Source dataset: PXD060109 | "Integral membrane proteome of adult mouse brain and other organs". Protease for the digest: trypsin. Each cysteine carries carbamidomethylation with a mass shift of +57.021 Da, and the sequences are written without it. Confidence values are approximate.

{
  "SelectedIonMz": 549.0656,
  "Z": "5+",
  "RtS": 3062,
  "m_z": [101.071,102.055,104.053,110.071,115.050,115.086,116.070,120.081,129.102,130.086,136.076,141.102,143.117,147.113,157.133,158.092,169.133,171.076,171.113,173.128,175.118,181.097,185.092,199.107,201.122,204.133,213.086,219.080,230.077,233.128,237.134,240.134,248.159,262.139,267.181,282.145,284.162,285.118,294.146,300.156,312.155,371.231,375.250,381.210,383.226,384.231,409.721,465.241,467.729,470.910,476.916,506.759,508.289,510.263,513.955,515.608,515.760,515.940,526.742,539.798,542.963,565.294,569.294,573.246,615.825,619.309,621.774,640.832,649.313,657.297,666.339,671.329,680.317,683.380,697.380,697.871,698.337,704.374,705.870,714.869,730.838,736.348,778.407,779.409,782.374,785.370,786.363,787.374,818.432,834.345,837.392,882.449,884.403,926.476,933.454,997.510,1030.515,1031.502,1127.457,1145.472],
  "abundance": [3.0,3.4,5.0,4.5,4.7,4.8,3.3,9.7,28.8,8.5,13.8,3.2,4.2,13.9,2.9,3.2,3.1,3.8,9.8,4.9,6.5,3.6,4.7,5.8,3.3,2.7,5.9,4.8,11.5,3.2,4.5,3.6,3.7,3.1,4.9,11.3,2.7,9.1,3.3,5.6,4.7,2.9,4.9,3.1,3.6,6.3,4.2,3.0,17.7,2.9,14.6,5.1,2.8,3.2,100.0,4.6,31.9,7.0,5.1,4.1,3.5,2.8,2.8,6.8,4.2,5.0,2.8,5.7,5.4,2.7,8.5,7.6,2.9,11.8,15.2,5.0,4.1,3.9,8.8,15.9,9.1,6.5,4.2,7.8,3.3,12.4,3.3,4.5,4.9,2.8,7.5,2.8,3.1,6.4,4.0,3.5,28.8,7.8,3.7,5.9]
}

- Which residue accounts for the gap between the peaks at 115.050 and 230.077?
  The step is 115.027; aspartate (D) has residue mass 115.027 and matches it.

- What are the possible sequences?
  1) GGDMSEEKPVDPAPTTVPDGENKKDK: 0.99

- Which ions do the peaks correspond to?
  515.760 [y9^2+], 129.102 [y1-18], 1030.515 [y9], 714.869 [y13^2+], 476.916 [y13^3+], 147.113 [y1], 230.077 [b3], 282.145 [int. PTT-18], 705.870 [y13-18^2+], 130.086 [y1-17], 666.339 [y12^2+], 573.246 [b11^2+], 1145.472 [b11], 300.156 [int. PTT], 506.759 [y9-18^2+], 104.053 [immonium M], 818.432 [y7], 312.155 [int. PVD], 115.050 [b2], 615.825 [y11^2+], 409.721 [y7^2+], 933.454 [y8], 1127.457 [b11-18], 102.055 [immonium E], 381.210 [y6^2+], 262.139 [y2], 621.774 [b12^2+], 565.294 [y10^2+], 657.297 [b13^2+]

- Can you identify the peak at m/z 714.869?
  The peak at m/z 714.869 belongs to y13^2+, i.e. the last 13 residues (PTTVPDGENKKDK), charge 2+.